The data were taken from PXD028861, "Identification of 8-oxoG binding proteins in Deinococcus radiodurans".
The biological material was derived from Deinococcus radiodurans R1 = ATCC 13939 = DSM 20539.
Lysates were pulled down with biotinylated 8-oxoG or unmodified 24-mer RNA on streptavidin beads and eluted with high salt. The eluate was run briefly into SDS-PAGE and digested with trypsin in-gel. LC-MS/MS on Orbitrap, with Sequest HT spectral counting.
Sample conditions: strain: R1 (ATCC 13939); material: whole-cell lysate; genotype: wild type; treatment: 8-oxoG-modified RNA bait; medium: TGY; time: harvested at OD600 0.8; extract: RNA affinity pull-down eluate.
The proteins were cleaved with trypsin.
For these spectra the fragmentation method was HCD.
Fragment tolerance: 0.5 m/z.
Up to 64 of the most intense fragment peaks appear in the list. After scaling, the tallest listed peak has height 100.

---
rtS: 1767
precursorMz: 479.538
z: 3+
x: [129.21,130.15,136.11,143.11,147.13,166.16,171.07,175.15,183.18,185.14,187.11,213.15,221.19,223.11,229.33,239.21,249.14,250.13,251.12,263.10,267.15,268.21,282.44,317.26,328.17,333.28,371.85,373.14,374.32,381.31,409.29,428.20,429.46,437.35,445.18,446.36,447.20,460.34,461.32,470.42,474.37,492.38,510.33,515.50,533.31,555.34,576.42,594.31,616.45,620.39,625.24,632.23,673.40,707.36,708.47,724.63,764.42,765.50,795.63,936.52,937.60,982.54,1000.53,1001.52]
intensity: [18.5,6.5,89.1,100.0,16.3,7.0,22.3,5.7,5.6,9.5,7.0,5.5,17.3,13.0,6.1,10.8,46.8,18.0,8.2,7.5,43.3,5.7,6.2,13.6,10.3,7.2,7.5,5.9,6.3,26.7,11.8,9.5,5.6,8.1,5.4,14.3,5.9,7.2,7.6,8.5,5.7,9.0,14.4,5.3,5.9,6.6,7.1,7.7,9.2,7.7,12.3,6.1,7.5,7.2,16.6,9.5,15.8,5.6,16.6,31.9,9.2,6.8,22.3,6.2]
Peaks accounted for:
* 147.13 = y1 +K
* 381.31 = y3 +SM[Oxidation]
* 510.33 = y4 +E
* 673.40 = y5 +Y
* 1000.53 = y8 +PDD
* 171.07 = b2 +GL
* 437.35 = b4 +EH
* 764.42 = b7 +PDD
* 129.21 = y1-H2O
* 143.11 = a2
* 409.29 = a4
* 136.11 = immonium Y
* 765.50 = b7 13C
* 1001.52 = y8 13C
Proposed sequence: GLEHPDDYESM[Oxidation]K
Confidence: firm, 99%
Other possibilities: n/a
PTMs: oxidation on M11
Elemental formula: C60H89N15O24S
Monoisotopic mass: 1435.5926 Da
Backbone bonds with an ion: 6 of 11
Residues whose order the peaks leave open: G1-L2, E3-H4, P5-D7, S10-M11